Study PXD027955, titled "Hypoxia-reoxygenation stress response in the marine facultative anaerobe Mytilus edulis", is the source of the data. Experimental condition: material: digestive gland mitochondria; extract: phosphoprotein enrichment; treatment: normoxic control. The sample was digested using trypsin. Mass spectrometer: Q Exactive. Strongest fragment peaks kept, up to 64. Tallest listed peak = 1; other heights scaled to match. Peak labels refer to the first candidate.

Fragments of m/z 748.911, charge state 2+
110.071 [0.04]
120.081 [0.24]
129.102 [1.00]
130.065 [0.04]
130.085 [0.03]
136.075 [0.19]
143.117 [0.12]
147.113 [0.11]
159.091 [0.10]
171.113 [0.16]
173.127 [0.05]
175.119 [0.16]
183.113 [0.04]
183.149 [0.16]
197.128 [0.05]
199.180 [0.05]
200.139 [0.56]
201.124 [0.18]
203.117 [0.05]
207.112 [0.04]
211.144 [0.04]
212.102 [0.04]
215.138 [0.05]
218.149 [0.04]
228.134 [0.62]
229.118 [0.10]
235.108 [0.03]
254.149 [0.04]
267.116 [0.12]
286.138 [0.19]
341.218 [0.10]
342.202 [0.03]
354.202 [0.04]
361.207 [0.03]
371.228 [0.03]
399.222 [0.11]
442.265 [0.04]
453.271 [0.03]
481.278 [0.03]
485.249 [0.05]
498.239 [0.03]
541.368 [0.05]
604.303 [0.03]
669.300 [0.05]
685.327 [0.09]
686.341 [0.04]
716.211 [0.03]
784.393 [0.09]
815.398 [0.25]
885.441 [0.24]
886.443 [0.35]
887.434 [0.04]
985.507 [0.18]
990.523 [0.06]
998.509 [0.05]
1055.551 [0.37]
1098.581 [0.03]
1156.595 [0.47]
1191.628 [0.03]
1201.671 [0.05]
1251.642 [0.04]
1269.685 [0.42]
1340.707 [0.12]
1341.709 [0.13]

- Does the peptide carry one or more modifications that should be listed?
  None to report.

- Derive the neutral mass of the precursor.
  1495.807 Da, i.e. (m/z − 1.00728) × 2.

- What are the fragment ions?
  y1: 147.113
y3: 361.207
y5: 604.303
y7: 815.398
y8: 886.443
y9: 985.507
y10: 1098.581
b2: 171.113
b3: 286.138
b4: 399.222
y1-18: 129.102
y1-17: 130.085
a2: 143.117
a4: 371.228
internal-LDL: 342.202
internal-PNGWVD: 669.300
Imm-W: 159.091

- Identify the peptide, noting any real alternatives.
  GLDLLVAPNGWVDK [99%]